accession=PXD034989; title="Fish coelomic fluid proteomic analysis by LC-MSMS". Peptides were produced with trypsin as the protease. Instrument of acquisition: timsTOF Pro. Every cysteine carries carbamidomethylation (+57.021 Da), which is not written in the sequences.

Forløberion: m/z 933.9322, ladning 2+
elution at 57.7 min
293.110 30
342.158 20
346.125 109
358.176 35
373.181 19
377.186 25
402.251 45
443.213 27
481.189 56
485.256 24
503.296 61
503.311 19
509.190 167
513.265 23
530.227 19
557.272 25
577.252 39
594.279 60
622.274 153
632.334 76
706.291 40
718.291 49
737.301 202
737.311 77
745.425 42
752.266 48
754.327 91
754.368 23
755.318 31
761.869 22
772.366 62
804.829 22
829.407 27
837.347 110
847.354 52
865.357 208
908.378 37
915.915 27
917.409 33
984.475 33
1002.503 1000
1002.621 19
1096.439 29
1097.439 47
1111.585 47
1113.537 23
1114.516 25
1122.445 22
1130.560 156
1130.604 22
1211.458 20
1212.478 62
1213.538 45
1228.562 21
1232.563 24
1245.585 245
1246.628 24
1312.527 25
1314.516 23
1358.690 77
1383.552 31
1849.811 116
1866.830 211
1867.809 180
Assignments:
mz,ion
346.125,b3
402.251,y3
503.296,y4
509.190,b4
557.272,y9-NH3++
594.279,a5
622.274,b5
632.334,y5
737.301,b6
745.425,y6
847.354,b7-H2O
865.357,b7
984.475,y8-H2O
1002.503,y8
1113.537,y9-NH3
1122.445,b9
1130.560,y9
1228.562,y10-NH3
1245.585,y10
1358.690,y11
Likeliest peptide: TDEYLDQPCIETINR, almost certain, 99%
Mods: only the fixed ones; Molecular formula: C78H123N21O30S; Theoretical neutral mass: 1865.8465 Da; Explained intensity: 58%; Cleavages seen: 9 of 14; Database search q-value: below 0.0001
Another precursor seems to contribute: LEELATDGMAMEEADSR, 2+, precursor 934.41. Ions: y7 837.347, y8 908.378, y10 1096.439, y12 1312.527, y13 1383.552